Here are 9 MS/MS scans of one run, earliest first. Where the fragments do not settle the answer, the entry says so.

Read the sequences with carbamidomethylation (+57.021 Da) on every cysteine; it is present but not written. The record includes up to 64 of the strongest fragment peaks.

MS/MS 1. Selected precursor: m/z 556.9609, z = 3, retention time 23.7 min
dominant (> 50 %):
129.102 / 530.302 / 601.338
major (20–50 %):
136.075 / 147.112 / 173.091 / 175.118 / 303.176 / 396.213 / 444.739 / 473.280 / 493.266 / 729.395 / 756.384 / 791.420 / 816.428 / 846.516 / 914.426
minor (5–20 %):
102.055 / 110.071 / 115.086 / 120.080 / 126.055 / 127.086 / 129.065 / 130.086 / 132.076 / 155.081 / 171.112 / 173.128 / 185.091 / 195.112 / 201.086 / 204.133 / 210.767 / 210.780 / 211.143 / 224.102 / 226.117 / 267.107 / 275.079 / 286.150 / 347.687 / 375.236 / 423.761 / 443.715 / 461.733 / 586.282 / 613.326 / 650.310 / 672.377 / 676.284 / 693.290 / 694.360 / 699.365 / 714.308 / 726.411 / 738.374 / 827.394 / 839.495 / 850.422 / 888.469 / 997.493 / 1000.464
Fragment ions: y1 175.12; y3 303.18; y5 473.28; y6 530.30; y7 601.34; y8 672.38; y9 729.40; y10 816.43; b6 586.28; b7 699.37; b8 756.38; b11 997.49; y3-NH3 286.15; b8-H2O 738.37; b10-H2O^2 461.73; Imm-E 102.06
Peptide: KGP(+15.99)TGEIGPSGAAGGIGAR, probability 65%

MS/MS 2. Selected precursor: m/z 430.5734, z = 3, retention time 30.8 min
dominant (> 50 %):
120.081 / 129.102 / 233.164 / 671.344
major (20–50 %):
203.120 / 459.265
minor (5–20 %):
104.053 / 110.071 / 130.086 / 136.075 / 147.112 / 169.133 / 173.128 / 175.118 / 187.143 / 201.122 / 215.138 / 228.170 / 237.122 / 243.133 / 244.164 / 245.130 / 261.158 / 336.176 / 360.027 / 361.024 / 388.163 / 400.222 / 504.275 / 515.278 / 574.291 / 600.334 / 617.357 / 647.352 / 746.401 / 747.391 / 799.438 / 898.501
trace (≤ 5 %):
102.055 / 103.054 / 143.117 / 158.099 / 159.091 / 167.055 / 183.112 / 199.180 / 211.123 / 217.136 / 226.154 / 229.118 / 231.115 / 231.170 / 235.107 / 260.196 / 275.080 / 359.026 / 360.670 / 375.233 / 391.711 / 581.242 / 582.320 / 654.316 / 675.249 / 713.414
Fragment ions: y1 175.12; y4 459.27; y5 574.29; y6 671.34; y6^2 336.18; y7 799.44; y7^2 400.22; y8 898.50; y9^2 515.28; b2 261.16; y6-NH3 654.32; y7-NH3^2 391.71; a2 233.16; int. MV-CO 203.12; int. IM-CO 217.14; int. KP 226.15; int. VK 228.17; int. MV 231.12; int. IM 245.13; Imm-M 104.05; Imm-F 120.08
Peptide: FIMVKPDGVQR, probability 99%
Modified residues: none
Calculated mass: 1288.6962 Da
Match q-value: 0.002
Protein: Nucleoside diphosphate kinase (LOC116297553, A0A6P8IAB7)
Position in protein: 89-99
Cleavage: one end was not made by the enzyme

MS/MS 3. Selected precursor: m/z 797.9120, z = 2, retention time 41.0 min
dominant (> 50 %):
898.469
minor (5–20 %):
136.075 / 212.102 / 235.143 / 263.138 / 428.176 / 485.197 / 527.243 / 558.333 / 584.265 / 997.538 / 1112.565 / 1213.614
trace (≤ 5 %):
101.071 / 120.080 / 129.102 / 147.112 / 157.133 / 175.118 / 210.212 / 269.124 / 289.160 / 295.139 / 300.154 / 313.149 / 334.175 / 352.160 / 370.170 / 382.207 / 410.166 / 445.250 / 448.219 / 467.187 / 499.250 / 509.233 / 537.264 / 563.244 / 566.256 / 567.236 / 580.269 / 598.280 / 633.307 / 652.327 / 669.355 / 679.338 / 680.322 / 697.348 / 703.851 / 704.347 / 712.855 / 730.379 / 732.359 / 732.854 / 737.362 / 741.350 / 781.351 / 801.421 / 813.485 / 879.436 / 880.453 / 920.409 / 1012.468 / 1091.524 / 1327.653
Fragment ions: y1 175.12; y3 289.16; y5 445.25; y6 558.33; y8 730.38; y9 801.42; y10 898.47; y11 997.54; y12 1112.57; y13 1213.61; y14 1327.65; y15^2 712.86; b4 382.21; b6 598.28; b7 697.35; y10-H2O 880.45; y15-H2O^2 703.85; y15-NH3^2 704.35; y16-H2O^2 732.36; y16-NH3^2 732.85; b6-H2O 580.27; b7-H2O 679.34; b7-NH3 680.32; a7 669.36; int. PN 212.10; int. GPN 269.12; int. PNT-H2O 295.14; int. PNT 313.15; int. GPNT 370.17; int. PNTD 428.18; int. PNTDV 527.24
Peptide: IGPNTDVPAGDIGVGGR, probability 99%
Modified residues: none
Calculated mass: 1593.8111 Da
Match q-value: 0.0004
Cleavage: one end was not made by the enzyme

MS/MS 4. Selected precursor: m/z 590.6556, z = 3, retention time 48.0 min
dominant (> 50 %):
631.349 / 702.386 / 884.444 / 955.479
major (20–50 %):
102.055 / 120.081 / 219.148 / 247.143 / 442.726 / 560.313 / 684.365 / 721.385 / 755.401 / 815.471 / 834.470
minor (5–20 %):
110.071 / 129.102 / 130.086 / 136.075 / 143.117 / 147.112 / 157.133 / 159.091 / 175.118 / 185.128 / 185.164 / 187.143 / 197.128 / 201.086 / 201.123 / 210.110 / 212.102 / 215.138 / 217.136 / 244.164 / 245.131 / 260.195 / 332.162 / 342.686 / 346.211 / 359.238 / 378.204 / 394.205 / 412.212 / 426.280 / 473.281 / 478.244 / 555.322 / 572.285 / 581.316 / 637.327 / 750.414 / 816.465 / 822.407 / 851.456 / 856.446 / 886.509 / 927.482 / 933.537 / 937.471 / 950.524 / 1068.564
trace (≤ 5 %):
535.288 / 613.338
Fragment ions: y1 175.12; y3 359.24; y4 473.28; y5 560.31; y6 631.35; y7 702.39; y8 815.47; y9 886.51; b4 426.28; b5 555.32; b6 684.37; b6^2 342.69; b7 755.40; b7^2 378.20; b8 884.44; b8^2 442.73; b9 955.48; b9^2 478.24; b10 1068.56; y6-H2O 613.34; y11-NH3^2 535.29; b2-NH3^2 120.08; b9-H2O 937.47; a8 856.45; a9 927.48; int. AL-CO 157.13; int. AL 185.13; int. EA 201.09; Imm-E 102.06
Peptide: RVAVEEAEALAASNLAR, probability 99%
Modified residues: none
Calculated mass: 1768.9432 Da
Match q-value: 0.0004
Protein: Myosin heavy chain, striated muscle-like isoform X1 (LOC116299520, A0A6P8IE54)
Position in protein: 1869-1885
Cleavage: one end was not made by the enzyme

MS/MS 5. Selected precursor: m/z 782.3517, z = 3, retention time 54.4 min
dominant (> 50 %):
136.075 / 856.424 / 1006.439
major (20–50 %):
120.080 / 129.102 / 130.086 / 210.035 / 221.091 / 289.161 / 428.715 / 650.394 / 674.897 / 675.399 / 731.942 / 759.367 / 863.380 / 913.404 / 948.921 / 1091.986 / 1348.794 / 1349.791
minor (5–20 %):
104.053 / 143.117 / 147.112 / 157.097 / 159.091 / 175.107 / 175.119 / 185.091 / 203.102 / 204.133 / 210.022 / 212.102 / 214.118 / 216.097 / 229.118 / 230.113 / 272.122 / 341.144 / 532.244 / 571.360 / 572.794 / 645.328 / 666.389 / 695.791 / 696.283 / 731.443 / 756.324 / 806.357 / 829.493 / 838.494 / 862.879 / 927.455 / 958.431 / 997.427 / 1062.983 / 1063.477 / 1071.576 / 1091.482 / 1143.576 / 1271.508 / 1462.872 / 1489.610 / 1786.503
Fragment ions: y1 175.12; y2 289.16; y4 532.24; y5 645.33; y6 759.37; y7 856.42; y7^2 428.72; y8 927.46; y14^2 756.32; y16^2 862.88; y17^2 913.40; y18^2 948.92; y19^2 1006.44; y20^2 1062.98; y21^2 1091.48; b2 221.09; b13 1271.51; b15 1489.61; y19-H2O^2 997.43; int. VG-CO 129.10; int. VG 157.10; int. PN 212.10; int. NV 214.12; int. TN 216.10; int. ID 229.12; Imm-F 120.08; Imm-Y 136.08; y16^2 iso1 863.38; y20^2 iso1 1063.48
Peptide: YGIDATNVGDEGGFAPNIQDNR plus a sodium ion in place of a proton (+21.982 Da), site not determined, probability 90%
Protein: Enolase (LOC116297526, A0A6P8I1G4)
Position in protein: 246-267

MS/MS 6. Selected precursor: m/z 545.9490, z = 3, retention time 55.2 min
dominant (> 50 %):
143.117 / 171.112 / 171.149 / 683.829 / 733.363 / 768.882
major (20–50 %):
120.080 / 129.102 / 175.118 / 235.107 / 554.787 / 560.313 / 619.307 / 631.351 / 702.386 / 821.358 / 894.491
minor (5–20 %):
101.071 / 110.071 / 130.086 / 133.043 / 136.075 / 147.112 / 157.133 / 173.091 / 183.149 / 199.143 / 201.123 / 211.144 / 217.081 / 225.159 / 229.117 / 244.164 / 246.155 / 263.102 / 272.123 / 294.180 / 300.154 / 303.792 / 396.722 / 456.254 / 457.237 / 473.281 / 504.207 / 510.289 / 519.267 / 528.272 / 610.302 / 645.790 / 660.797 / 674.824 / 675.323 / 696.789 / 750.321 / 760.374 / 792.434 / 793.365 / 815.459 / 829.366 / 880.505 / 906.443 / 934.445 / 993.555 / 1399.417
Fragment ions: y1 175.12; y2 246.16; y4 473.28; y5 560.31; y6 631.35; y7 702.39; y10^2 519.27; y11^2 554.79; y12^2 619.31; y13^2 683.83; y14^2 733.36; y15^2 768.88; b2 171.11; b7 750.32; b8 821.36; b9 934.45; y4-NH3 456.25; y12-H2O^2 610.30; y13-H2O^2 674.82; y15-NH3^2 760.37; a2 143.12; a8 793.37; int. VE-CO 201.12; int. VE 229.12; int. AVE 300.15; y13-H2O^2 iso1 675.32
Peptide: VAVEEAEALAASNLAR + a sodium ion in place of a proton (+21.982 Da) (site open), probability 90%
Protein: Myosin heavy chain, striated muscle-like isoform X1 (LOC116299520, A0A6P8IE54)
Position in protein: 1870-1885

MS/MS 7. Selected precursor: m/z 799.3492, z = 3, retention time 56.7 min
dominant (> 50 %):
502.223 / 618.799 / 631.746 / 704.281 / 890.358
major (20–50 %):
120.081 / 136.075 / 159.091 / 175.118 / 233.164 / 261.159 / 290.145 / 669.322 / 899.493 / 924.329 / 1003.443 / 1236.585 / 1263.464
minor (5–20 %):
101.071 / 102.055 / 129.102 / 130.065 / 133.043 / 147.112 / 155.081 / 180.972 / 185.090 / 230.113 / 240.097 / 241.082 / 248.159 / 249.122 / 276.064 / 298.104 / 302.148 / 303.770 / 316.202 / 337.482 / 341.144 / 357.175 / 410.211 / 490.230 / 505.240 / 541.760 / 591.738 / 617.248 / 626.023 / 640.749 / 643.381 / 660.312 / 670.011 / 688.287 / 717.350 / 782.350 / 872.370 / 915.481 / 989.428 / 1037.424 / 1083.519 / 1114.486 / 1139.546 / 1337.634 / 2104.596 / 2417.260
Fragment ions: y1 175.12; y2 290.15; y4 502.22; y5 617.25; y6 704.28; y7 890.36; y8 1003.44; b3 357.18; b11^2 640.75; b2-H2O 240.10; b2-NH3 241.08; b11-NH3 1263.46; b11-H2O^2 631.75; b12-H2O^2 688.29; a1 101.07; a2 230.11; int. GP 155.08; int. CD 276.06; Imm-E 102.06; Imm-C(cam) 133.04; Imm-W 159.09
Peptide: QEVPHEGPMCDLLWSDPDDR, probability 90%
Modified residues: only the fixed ones
Calculated mass: 2395.0209 Da
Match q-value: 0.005
Protein: Serine/threonine-protein phosphatase (LOC116308487, A0A6P8J538)
Position in protein: 188-207
Cleavage: one end was not made by the enzyme

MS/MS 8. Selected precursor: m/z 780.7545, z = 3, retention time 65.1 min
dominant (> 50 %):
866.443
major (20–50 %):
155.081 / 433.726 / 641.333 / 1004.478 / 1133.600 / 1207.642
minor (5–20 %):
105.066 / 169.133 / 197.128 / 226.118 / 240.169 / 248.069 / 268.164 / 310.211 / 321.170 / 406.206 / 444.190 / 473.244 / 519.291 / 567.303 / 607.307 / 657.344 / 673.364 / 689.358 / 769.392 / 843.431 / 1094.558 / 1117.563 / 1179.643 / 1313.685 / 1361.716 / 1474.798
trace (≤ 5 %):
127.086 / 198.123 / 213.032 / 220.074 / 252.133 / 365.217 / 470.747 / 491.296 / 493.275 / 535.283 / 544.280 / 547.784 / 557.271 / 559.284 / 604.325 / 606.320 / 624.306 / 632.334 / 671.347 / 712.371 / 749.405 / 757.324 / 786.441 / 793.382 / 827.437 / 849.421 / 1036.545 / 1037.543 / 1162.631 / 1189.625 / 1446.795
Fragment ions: y5 473.24; y6 544.28; y7 641.33; y7^2 321.17; y8 712.37; y9 769.39; y10 866.44; y10^2 433.73; y12 1036.55; y13 1133.60; y13^2 567.30; y17^2 749.41; b2 155.08; b3 252.13; b5 406.21; b8 689.36; b10 843.43; b12 1037.54; b13 1094.56; b14 1207.64; b16 1361.72; b17 1474.80; y7-NH3 624.31; y10-NH3 849.42; b8-H2O 671.35; b14-H2O 1189.63; a2 127.09; a14 1179.64; a17 1446.80; int. PGA 226.12; int. GLP 268.16; int. LPGP 365.22; int. PGLPGA 493.28; int. PGPPGL 519.29; int. PGPP(+15.99)GL 535.28
Peptide: GPPGPP(+15.99)GLPGPPGLPGLPGAPAGPSGR, probability 65%

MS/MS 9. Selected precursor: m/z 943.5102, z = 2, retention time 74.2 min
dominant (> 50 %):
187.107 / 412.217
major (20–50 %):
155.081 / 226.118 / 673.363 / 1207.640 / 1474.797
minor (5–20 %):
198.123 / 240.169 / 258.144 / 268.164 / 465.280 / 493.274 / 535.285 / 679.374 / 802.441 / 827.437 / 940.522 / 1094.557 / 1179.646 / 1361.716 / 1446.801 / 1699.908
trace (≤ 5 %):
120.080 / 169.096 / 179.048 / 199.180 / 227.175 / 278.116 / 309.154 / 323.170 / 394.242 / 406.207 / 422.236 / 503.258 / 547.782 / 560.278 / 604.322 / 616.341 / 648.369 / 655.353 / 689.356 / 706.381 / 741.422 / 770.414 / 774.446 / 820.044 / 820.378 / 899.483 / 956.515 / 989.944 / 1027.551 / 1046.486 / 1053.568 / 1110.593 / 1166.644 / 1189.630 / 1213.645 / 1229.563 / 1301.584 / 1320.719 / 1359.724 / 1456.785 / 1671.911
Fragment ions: y2 187.11; y14 1213.65; b2 155.08; b4 309.15; b5 406.21; b6 503.26; b7 560.28; b8 673.36; b9 770.41; b10 827.44; b20 1699.91; y2-H2O 169.10; b8-H2O 655.35; a20 1671.91; int. PGL 268.16; int. PGLPG 422.24
Peptide: GPPGPPGLPGPPGLPGLPGSPA, probability 85%
Modified residues: none
Calculated mass: 1885.0098 Da
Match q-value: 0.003
Protein: Collagen alpha-1(IX) chain-like (LOC116296641, A0A6P8I6A9)
Position in protein: 338-359
Cleavage: one end was not made by the enzyme

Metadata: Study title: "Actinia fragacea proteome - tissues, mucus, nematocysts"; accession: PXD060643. The sample under study is from Actinia fragacea. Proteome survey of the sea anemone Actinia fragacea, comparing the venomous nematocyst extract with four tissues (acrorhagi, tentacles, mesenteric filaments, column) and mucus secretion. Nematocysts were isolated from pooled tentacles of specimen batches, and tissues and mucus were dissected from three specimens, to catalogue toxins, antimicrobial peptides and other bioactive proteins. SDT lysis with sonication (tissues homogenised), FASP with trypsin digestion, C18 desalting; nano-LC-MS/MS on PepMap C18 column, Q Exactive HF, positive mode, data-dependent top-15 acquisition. The sample: extract: SDT buffer protein extract, trypsin digest. Digestion of the proteins employed trypsin. Analysis was carried out on Q Exactive HF.